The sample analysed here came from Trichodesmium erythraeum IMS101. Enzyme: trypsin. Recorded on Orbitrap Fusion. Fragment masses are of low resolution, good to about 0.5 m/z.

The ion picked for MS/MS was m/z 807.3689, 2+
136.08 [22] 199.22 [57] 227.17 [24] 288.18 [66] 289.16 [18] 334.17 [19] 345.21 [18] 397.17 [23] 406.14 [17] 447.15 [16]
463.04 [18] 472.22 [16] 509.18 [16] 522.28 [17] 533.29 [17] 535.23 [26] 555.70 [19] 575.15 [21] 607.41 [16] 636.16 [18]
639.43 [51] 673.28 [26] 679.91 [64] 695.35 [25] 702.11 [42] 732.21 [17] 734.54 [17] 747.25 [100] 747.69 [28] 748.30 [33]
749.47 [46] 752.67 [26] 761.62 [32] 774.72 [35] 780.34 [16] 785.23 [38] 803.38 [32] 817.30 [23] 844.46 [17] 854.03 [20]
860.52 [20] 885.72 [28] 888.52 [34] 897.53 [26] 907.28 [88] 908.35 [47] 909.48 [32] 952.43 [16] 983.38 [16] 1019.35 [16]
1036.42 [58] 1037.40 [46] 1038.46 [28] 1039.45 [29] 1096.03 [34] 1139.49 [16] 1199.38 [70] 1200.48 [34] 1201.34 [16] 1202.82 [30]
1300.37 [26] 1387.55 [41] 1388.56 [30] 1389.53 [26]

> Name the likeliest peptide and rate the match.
{"LLSTYEC[Carbamidomethyl]PSC[Carbamidomethyl]DLR": "confident, 99%"}

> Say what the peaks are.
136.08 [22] [Imm-Y] 199.22 [57] [a2] 227.17 [24] [b2] 288.18 [66] [y2] 289.16 [18] [?] 334.17 [19] [?] 345.21 [18] [?] 397.17 [23] [b4-H2O] 406.14 [17] [?] 447.15 [16] [?]
463.04 [18] [?] 472.22 [16] [?] 509.18 [16] [?] 522.28 [17] [?] 533.29 [17] [?] 535.23 [26] [?] 555.70 [19] [?] 575.15 [21] [?] 607.41 [16] [?] 636.16 [18] [?]
639.43 [51] [?] 673.28 [26] [?] 679.91 [64] [?] 695.35 [25] [?] 702.11 [42] [?] 732.21 [17] [?] 734.54 [17] [?] 747.25 [100] [y6] 747.69 [28] [?] 748.30 [33] [?]
749.47 [46] [?] 752.67 [26] [?] 761.62 [32] [?] 774.72 [35] [?] 780.34 [16] [?] 785.23 [38] [?] 803.38 [32] [?] 817.30 [23] [?] 844.46 [17] [?] 854.03 [20] [?]
860.52 [20] [?] 885.72 [28] [?] 888.52 [34] [?] 897.53 [26] [?] 907.28 [88] [y7] 908.35 [47] [y7 13C] 909.48 [32] [?] 952.43 [16] [?] 983.38 [16] [?] 1019.35 [16] [y8-NH3]
1036.42 [58] [y8] 1037.40 [46] [y8 13C] 1038.46 [28] [?] 1039.45 [29] [?] 1096.03 [34] [?] 1139.49 [16] [?] 1199.38 [70] [y9] 1200.48 [34] [y9 13C] 1201.34 [16] [?] 1202.82 [30] [?]
1300.37 [26] [y10] 1387.55 [41] [y11] 1388.56 [30] [y11 13C] 1389.53 [26] [?]